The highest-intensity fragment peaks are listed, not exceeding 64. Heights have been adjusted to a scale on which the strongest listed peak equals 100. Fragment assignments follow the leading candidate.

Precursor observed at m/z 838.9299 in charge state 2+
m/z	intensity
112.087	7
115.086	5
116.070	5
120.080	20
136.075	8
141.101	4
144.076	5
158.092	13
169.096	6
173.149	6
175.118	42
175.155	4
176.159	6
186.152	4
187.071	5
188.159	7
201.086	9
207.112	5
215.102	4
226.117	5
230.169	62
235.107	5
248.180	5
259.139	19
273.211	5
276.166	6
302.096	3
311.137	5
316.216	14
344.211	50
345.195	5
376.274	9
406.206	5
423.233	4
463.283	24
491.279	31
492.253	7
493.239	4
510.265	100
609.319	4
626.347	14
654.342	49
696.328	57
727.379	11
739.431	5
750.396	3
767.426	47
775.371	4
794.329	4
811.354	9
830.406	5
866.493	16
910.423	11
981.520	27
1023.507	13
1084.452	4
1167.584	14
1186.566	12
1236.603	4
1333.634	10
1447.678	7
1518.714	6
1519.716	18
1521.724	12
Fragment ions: y(1) +R (175.118), y(2) +T (276.166), y(3) +F (423.233), y(4) +S (510.265), y(6) +AD (696.328), y(7) +D (811.354), y(8) +V (910.423), y(9) +L (1023.507), y(10) +Y (1186.566), y(11) +F (1333.634), b(1) +[TMT6plex]-N (344.211), b(2) +F (491.279), b(3) +Y (654.342), b(4) +L (767.426), b(5) +V (866.493), b(6) +D (981.520), b(8) +AD (1167.584), y(1)-NH3 (158.092), y(2)-NH3 (259.139), y(3)-NH3 (406.206), y(4)-H2O (492.253), y(4)-NH3 (493.239), y(7)-NH3 (794.329), b(4)-NH3 (750.396), b(9)-H2O (1236.603), a(1) (316.216), a(2) (463.283), a(3) (626.347), a(4) (739.431), precursor-NH3^2 (830.406), DA internal (187.071), SF-CO internal (207.112), VD internal (215.102), SF internal (235.107), DAD internal (302.096), FY internal (311.137), imm R-NH3 (112.087), imm F (120.080), imm Y (136.075), cleaved tag (230.169)
Matches:
  [TMT6plex]-NFYLVDADSFTR, 99%
Molecular formula: C74[13C]4H114N17[15N]O23
Theoretical neutral mass: 1675.8409 Da
Precursor mass error: +2.6 ppm
Intensity explained: 83%
Cleavages seen: 10 of 11
Protein match: RIB72 protein (CHLRE_02g091700v5, Q8LKK4)
Position in protein: 178-189
Organism: Chlamydomonas reinhardtii
Observed mass: 1675.845 Da

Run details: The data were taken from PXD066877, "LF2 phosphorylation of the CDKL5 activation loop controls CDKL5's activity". The biological source of the sample is Chlamydomonas reinhardtii. Experimental condition: method: TMT 6-plex, Q Exactive Plus. Proteins were cut into peptides with trypsin. Fragmentation used: HCD.